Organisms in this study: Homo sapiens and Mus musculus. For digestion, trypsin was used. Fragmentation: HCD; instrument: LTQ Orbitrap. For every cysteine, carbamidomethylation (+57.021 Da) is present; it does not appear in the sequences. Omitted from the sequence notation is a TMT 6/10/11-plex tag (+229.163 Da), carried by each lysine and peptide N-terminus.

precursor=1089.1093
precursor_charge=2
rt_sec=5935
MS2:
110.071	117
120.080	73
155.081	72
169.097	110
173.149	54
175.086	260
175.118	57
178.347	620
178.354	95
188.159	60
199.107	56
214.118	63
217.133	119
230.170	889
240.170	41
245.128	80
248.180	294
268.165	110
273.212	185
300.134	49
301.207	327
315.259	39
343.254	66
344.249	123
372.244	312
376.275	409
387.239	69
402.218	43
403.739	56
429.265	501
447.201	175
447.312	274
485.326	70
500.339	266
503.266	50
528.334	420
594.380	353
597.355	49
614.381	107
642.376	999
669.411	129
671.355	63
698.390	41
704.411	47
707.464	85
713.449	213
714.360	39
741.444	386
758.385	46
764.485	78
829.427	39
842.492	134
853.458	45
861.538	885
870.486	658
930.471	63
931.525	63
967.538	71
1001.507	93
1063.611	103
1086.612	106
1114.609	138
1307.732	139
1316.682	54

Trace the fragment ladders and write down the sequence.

Taking the precursor at m/z 1089.1093 with its charge of 2+, we get a neutral mass of 2176.204 Da.

y series, read from the C-terminus, beginning at water plus a proton (19.018):
y1 376.275: +357.257 = K(+229.16)
y2 447.312: +71.037 = A
y3 594.380: +147.068 = F
y4 707.464: +113.084 = L/I
y5 764.485: +57.021 = G
y6 861.538: +97.053 = P
y 1063.611: +202.073 = tentatively A + M, or D + S, order unknown
y 1307.732: +244.121 = tentatively F + P, or L/I + M, order unknown
Interval from the last y ion to the full peptide (MH+): 869.48 = a gap, left open

b ions in order from the N-terminus, measured from a proton (1.007):
b1 301.207: +300.200 = A with the terminal +229.16
b2 372.244: +71.037 = A
b3 429.265: +57.021 = G
b4 528.334: +99.069 = V
b5 642.376: +114.042 = N
b6 741.444: +99.068 = V
b7 870.486: +129.042 = E
b8 967.538: +97.052 = P
b9 1114.609: +147.071 = F
b 1316.682: +202.073 = tentatively A + M, or D + S, order unknown

Reading, N- to C-terminus: AAGVNVEPF{202.073}PGLFAK (unresolved stretches are given as masses). Mass does not tell L from I, so L stands for either.

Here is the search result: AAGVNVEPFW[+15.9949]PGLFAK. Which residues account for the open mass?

202.073: W[+15.9949], 202.074 by calculation
The peptide's calculated mass is 2176.209 Da.

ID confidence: fairly high, 90%
Identified fragments: {"imm(F)": 120.080, "internal PG": 155.081, "internal VN": 214.118, "internal PF-CO": 217.133, "whole tag": 230.170, "internal PF": 245.128, "internal PGL": 268.165, "a1": 273.212, "internal W[+15.9949]P": 300.134, "b1": 301.207, "a2": 344.249, "b2": 372.244, "y1": 376.275, "b3": 429.265, "internal PFW[+15.9949]": 447.201, "y2": 447.312, "a4": 500.339, "b4": 528.334, "y3": 594.380, "a5": 614.381, "b5": 642.376, "y4": 707.464, "a6": 713.449, "internal PFW[+15.9949]PGL": 714.360, "b6": 741.444, "y5": 764.485, "a7": 842.492, "b7-NH3": 853.458, "y6": 861.538, "b7": 870.486, "b8": 967.538, "y7": 1063.611, "a9": 1086.612, "b9": 1114.609, "y9": 1307.732, "b10": 1316.682}